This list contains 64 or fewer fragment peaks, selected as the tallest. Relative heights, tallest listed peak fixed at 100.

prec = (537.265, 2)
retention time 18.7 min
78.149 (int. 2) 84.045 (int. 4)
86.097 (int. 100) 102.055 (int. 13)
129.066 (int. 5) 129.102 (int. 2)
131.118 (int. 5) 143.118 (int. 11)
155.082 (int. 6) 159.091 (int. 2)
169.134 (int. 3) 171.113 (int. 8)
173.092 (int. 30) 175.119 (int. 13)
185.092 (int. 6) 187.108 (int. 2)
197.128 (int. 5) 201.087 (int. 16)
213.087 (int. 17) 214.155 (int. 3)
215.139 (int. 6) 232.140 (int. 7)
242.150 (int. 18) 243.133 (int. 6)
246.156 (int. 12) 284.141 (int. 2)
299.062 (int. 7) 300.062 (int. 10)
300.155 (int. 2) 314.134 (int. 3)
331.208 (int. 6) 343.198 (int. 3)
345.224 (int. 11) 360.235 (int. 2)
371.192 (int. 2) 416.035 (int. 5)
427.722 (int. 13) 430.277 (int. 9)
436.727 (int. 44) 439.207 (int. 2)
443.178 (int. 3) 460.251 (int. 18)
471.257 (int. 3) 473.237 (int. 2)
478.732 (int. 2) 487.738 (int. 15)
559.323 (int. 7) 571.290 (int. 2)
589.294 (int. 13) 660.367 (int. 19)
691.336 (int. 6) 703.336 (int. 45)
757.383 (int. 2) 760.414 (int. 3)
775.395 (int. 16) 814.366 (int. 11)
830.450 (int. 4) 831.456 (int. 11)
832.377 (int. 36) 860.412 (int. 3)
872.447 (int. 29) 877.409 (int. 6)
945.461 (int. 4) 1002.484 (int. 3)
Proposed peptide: AGLENEDVAR
Probability: 0.99
Mods: none; Elemental formula: C43H72N14O18; Monoisotopic mass: 1072.5149 Da; Share of listed intensity explained: 51%; Cleavages seen: 9 of 9; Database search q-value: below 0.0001; Protein's organism: Paracoccus denitrificans; Observed mass: 1072.515 Da; Residues whose order the peaks leave open: none
Matched peaks:
78.149 (int. 2)(n/a) 84.045 (int. 4)(immonium E-H2O)
86.097 (int. 100)(immonium L/I) 102.055 (int. 13)(immonium E)
129.066 (int. 5)(b2) 129.102 (int. 2)(n/a)
131.118 (int. 5)(n/a) 143.118 (int. 11)(int GL-CO)
155.082 (int. 6)(n/a) 159.091 (int. 2)(n/a)
169.134 (int. 3)(n/a) 171.113 (int. 8)(int GL)
173.092 (int. 30)(n/a) 175.119 (int. 13)(y1)
185.092 (int. 6)(n/a) 187.108 (int. 2)(n/a)
197.128 (int. 5)(n/a) 201.087 (int. 16)(n/a)
213.087 (int. 17)(n/a) 214.155 (int. 3)(a3)
215.139 (int. 6)(int LE-CO) 232.140 (int. 7)(n/a)
242.150 (int. 18)(b3) 243.133 (int. 6)(int LE)
246.156 (int. 12)(y2) 284.141 (int. 2)(n/a)
299.062 (int. 7)(n/a) 300.062 (int. 10)(n/a)
300.155 (int. 2)(int GLE) 314.134 (int. 3)(n/a)
331.208 (int. 6)(n/a) 343.198 (int. 3)(a4)
345.224 (int. 11)(y3) 360.235 (int. 2)(n/a)
371.192 (int. 2)(b4) 416.035 (int. 5)(n/a)
427.722 (int. 13)(n/a) 430.277 (int. 9)(n/a)
436.727 (int. 44)(n/a) 439.207 (int. 2)(n/a)
443.178 (int. 3)(n/a) 460.251 (int. 18)(y4)
471.257 (int. 3)(n/a) 473.237 (int. 2)(y8 2+)
478.732 (int. 2)(n/a) 487.738 (int. 15)(n/a)
559.323 (int. 7)(n/a) 571.290 (int. 2)(n/a)
589.294 (int. 13)(y5) 660.367 (int. 19)(n/a)
691.336 (int. 6)(n/a) 703.336 (int. 45)(y6)
757.383 (int. 2)(n/a) 760.414 (int. 3)(n/a)
775.395 (int. 16)(n/a) 814.366 (int. 11)(y7-H2O)
830.450 (int. 4)(n/a) 831.456 (int. 11)(n/a)
832.377 (int. 36)(y7) 860.412 (int. 3)(n/a)
872.447 (int. 29)(n/a) 877.409 (int. 6)(n/a)
945.461 (int. 4)(y8) 1002.484 (int. 3)(y9)
Another precursor seems to contribute: AEPDTEVVGR (2+, m/z 536.77): b2 201.087, y2 232.140, y3 331.208, y4 430.277, y5 559.323, y6 660.367, y7 775.395, y8 872.447

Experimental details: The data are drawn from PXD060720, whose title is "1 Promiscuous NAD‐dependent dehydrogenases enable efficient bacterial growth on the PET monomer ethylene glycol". Species sampled: Paracoccus denitrificans SD1. Conditions of this sample: material: cells. The digesting enzyme was trypsin. Instrument used: Orbitrap Exploris 480. Fragmentation used: HCD.